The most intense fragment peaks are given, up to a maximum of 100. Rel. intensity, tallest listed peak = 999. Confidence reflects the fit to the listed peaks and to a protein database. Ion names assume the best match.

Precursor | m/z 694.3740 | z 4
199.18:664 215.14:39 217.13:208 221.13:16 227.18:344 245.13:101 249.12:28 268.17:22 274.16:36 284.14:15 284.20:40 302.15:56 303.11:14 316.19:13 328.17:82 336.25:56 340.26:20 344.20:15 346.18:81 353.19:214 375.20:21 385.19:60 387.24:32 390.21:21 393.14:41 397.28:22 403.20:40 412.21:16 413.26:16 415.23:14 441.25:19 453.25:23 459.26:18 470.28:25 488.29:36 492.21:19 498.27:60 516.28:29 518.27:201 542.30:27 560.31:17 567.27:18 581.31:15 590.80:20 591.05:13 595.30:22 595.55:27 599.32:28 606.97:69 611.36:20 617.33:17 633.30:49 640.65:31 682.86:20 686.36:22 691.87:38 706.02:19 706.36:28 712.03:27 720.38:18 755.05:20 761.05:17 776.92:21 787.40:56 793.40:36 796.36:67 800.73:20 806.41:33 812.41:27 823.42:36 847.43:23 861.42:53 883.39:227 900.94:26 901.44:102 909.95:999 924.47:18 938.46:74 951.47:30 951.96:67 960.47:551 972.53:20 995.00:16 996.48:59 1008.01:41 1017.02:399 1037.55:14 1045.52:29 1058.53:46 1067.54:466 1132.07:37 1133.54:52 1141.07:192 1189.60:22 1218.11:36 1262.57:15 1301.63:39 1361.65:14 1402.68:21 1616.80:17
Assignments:
ion	m/z
y3	390.21
y4	518.27
y5	633.30
y6	796.36
y7	883.39
y8	996.48
y9	1133.54
y9++	567.27
y11	1361.65
y14++	861.42
y15++	909.95
y15+++	606.97
y16++	960.47
y16+++	640.65
y17++	1017.02
y18++	1067.54
y18+++	712.03
y19++	1141.07
y19+++	761.05
y20++	1189.60
y20+++	793.40
y21++	1218.11
y21+++	812.41
b2	227.18
b3	340.26
b4	397.28
y15-H2O++	900.94
y15-NH3++	901.44
y16-H2O++	951.47
y16-NH3++	951.96
y17-H2O++	1008.01
y18-H2O++	1058.53
y19-H2O++	1132.07
a2	199.18
internal-TL	215.14
internal-PF-CO	217.13
internal-FT-CO	221.13
internal-PF	245.13
internal-FT	249.12
internal-LGP	268.17
internal-ILG	284.20
internal-GPF	302.15
internal-TLT	316.19
internal-PFT-H2O	328.17
internal-PFT	346.18
internal-GPFT	403.20
internal-LGPF	415.23
internal-PFTL	459.26
internal-PFTLT	560.31
internal-PGFRVE	686.36
Candidates:
#1 LILGPFTLTPGFRVEHISYDQTNR	firm, 99%
PTMs: none | Elemental formula: C127H196N34O36 | Precursor mass error: +4.2 ppm | From protein: Putative Iron(III) dicitrate transport protein FecA (NITINOP_1884, A0A0S4KUJ1) | Position in protein: 473-496 | Species: Candidatus Nitrospira

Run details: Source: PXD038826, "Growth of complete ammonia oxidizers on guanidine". Species: Candidatus Nitrospira inopinata. The proteins were cleaved with trypsin. Mass spectrometer Q Exactive HF, fragmentation HCD.